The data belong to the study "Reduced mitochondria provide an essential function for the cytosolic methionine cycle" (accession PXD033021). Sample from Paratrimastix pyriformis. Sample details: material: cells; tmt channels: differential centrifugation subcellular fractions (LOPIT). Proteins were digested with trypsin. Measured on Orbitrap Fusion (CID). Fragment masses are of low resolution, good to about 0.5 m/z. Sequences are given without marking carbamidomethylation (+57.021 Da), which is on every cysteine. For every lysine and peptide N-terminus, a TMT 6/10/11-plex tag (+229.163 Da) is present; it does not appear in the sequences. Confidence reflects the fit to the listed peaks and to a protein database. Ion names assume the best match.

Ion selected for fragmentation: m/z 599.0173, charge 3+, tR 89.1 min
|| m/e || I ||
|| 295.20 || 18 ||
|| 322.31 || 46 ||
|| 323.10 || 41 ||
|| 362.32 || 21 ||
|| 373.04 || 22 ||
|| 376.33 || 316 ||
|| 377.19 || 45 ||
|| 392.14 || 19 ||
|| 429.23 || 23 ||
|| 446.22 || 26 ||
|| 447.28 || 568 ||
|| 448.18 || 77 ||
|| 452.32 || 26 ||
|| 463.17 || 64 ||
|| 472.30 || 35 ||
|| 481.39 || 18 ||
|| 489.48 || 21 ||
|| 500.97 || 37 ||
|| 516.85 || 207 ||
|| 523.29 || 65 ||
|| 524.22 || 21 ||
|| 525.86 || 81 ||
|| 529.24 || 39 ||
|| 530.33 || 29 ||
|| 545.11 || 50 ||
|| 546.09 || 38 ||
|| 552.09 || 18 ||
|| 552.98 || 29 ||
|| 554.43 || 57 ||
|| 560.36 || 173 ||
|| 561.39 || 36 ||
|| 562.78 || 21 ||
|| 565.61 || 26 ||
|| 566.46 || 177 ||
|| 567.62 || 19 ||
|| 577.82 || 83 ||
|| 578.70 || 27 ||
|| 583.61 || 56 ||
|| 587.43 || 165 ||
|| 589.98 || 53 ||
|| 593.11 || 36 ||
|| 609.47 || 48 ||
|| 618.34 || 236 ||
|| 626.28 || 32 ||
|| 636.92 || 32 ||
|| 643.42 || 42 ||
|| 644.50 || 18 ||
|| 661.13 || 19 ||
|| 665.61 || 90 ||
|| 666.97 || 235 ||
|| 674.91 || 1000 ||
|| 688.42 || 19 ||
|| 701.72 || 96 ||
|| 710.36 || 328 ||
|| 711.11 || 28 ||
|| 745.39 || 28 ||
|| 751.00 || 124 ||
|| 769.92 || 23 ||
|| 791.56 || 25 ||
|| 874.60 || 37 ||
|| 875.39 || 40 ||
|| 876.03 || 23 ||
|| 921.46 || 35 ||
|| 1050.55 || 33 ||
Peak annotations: [(674.91, "b11^2+"), (447.28, "y2"), (710.36, "b12^2+"), (376.33, "y1"), (618.34, "b10^2+"), (516.85, "b8-H2O^2+"), (560.36, "y3"), (525.86, "b8^2+"), (448.18, "y2 M+1"), (377.19, "y1 M+1"), (529.24, "b3"), (874.60, "y6"), (561.39, "y3 M+1"), (921.46, "b7"), (472.30, "b2"), (1050.55, "b8"), (626.28, "b4"), (745.39, "y5"), (688.42, "y4")]
Putative peptide: LEGPPPTEGQLAK - 0.99
Chemical formula: C75[13C]8H137N17[15N]2O24 | Share of listed intensity explained: 60% | Bonds covered: 9 of 12 | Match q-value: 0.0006 | From protein: Uncharacterized protein (PAPYR_4331, A0ABQ8US89) | Residues: 232-244 | Observed mass: 1794.030 Da